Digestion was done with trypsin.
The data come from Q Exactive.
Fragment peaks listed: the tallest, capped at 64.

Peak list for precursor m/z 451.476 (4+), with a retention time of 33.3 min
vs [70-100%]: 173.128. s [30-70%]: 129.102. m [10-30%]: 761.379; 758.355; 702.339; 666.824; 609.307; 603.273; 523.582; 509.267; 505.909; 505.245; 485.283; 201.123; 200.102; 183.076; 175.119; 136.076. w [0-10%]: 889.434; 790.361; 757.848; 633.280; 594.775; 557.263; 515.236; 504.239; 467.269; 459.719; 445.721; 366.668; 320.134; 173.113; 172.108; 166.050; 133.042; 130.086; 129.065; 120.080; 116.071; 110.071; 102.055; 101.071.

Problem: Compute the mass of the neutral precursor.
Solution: 1801.875 Da, i.e. (m/z − 1.00728) × 4.

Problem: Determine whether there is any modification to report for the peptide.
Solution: No, none to report.

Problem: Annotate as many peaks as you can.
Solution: {"101.071": "Q immonium", "102.055": "E immonium", "172.108": "int. AQ-CO", "173.128": "a(2)", "175.119": "y(1)", "200.102": "int. AQ", "201.123": "b(2)", "504.239": "y(4)", "509.267": "y(8) 2+", "609.307": "y(10) 2+", "633.280": "y(5)", "666.824": "y(11) 2+", "702.339": "y(12) 2+", "757.848": "y(13)-NH3 2+", "758.355": "y(13)-NH3 2+ isotope", "761.379": "y(6)", "889.434": "y(7)"}

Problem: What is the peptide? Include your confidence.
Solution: SLAQADAEKQKEEAER
Conf.: near certain, 99%
Next best: nothing close

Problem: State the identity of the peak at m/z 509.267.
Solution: m/z 509.267 is due to y(8) 2+, that is, the last 8 residues (KQKEEAER), charge 2+.